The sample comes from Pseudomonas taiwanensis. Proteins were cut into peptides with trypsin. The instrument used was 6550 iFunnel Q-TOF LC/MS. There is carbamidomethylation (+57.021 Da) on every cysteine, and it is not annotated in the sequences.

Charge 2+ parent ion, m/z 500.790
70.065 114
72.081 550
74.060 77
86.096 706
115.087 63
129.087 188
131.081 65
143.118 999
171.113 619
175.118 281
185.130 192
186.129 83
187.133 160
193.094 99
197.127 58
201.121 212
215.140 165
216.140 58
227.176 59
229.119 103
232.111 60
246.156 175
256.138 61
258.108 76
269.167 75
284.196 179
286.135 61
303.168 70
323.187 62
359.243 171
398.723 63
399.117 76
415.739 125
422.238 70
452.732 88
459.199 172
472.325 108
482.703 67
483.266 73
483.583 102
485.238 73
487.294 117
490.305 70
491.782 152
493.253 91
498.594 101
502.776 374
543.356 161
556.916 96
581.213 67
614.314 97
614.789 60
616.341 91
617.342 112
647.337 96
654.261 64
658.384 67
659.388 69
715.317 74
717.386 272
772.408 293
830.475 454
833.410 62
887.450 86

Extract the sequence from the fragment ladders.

Precursor record: m/z 500.790 | charge 2+ | neutral mass 999.565 Da.

Series: y; read from: C-terminus; start: water plus a proton (19.018):
y1 175.118: +156.100 = R
y2 246.156: +71.038 = A
y3 359.243: +113.087 = L/I
y4 487.294: +128.051 = Q
y5 616.341: +129.047 = E
y6 717.386: +101.045 = T
y7 830.475: +113.089 = L/I
From the last y ion to the whole peptide (MH+): 170.10 = a gap, perhaps A + V, or G + L/I

b series, N-terminal end first, starting from the mass of a proton (1.007):
b2 171.113: +170.106 = a gap, perhaps A + V, or G + L/I
b3 284.196: +113.083 = L/I

Reading, N- to C-terminus: <170.106>LTEQLAR (unresolved stretches are given as masses). I and L are not distinguished.

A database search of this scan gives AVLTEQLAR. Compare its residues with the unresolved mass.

170.106: AV, 170.106 by calculation
Calculated mass 999.571 Da; observed 999.565 Da.

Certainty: 0.99
Annotated peaks: 72.081 [imm. V]; 74.060 [imm. T]; 86.096 [imm. L/I]; 143.118 [a(2)]; 171.113 [b(2)]; 175.118 [y(1)]; 185.130 [int. LA]; 197.127 [int. LT-18]; 215.140 [int. LT]; 246.156 [y(2)]; 258.108 [int. EQ]; 284.196 [b(3)]; 359.243 [y(3)]; 415.739 [y(7)^2]; 487.294 [y(4)]; 491.782 [precursor-18^2]; 616.341 [y(5)]; 717.386 [y(6)]; 830.475 [y(7)]